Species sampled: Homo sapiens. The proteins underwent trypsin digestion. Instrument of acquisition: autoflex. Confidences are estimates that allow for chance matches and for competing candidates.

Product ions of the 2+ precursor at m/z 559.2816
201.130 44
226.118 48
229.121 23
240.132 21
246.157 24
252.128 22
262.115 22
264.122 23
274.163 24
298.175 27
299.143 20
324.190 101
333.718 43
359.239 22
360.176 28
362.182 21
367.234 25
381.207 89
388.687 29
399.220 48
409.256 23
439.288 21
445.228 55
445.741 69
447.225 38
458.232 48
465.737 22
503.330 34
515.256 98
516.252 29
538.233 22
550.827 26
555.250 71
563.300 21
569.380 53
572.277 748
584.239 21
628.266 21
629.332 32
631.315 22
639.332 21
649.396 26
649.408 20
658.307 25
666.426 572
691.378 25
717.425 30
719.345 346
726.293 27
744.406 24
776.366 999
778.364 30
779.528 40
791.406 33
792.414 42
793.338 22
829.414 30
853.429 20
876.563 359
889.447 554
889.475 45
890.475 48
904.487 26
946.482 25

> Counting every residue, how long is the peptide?
11 residues long.

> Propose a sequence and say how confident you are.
{"EVLGFGGPDAR": 0.99}

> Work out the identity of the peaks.
y2 at 246.157, GFG internal at 262.115, b3-H2O at 324.190, y7²⁺ at 360.176, y8²⁺ at 388.687, b4 at 399.220, y9²⁺ at 445.228, y4 at 458.232, y5 at 515.256, y6-NH3 at 555.250, y6 at 572.277, y7 at 719.345, y8 at 776.366, y9 at 889.447

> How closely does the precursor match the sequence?
Referenced to the computed m/z of 559.2855, the error is -6.9 ppm.